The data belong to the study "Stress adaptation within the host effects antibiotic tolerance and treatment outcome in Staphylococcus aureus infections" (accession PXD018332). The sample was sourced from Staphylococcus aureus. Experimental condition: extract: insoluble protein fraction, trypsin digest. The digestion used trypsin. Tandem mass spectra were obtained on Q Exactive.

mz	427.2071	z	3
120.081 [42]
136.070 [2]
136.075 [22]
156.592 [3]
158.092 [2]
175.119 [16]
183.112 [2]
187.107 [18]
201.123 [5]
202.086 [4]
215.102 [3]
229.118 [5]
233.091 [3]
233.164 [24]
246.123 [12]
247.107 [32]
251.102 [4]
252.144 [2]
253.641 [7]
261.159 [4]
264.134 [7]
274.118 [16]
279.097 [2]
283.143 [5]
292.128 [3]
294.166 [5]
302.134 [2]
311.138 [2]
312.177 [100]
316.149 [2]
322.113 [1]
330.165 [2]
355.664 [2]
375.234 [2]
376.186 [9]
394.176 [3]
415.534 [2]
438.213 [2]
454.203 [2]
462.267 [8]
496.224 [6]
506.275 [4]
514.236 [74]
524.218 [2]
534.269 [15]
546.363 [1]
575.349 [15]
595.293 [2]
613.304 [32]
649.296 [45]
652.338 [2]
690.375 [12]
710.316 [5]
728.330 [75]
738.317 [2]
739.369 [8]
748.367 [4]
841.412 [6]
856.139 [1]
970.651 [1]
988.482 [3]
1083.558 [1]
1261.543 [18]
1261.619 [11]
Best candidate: QYFIDVSDHR
Posterior probability: 99%
Other candidates: -
PTMs: none
Precursor mass error: +0.1 ppm
Intensity explained: 77%
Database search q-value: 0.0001
Peak annotations:
* 120.081 = imm(F)
* 136.075 = imm(Y)
* 156.592 = y2^2+
* 158.092 = y1-NH3
* 175.119 = y1
* 187.107 = int. VS
* 201.123 = int. ID-CO
* 215.102 = int. DV
* 229.118 = int. ID
* 233.164 = int. FI-CO
* 261.159 = int. FI
* 264.134 = a2
* 274.118 = b2-H2O
* 283.143 = int. YF-CO
* 292.128 = b2
* 294.166 = y2-H2O
* 302.134 = int. DVS
* 311.138 = int. YF
* 312.177 = y2
* 330.165 = y8^3+
* 355.664 = y6-H2O^2+
* 376.186 = int. FID
* 496.224 = y4-H2O
* 514.236 = y4
* 534.269 = b4-H2O
* 595.293 = y5-H2O
* 613.304 = y5
* 649.296 = b5-H2O
* 710.316 = y6-H2O
* 728.330 = y6
* 748.367 = b6-H2O
* 841.412 = y7
* 988.482 = y8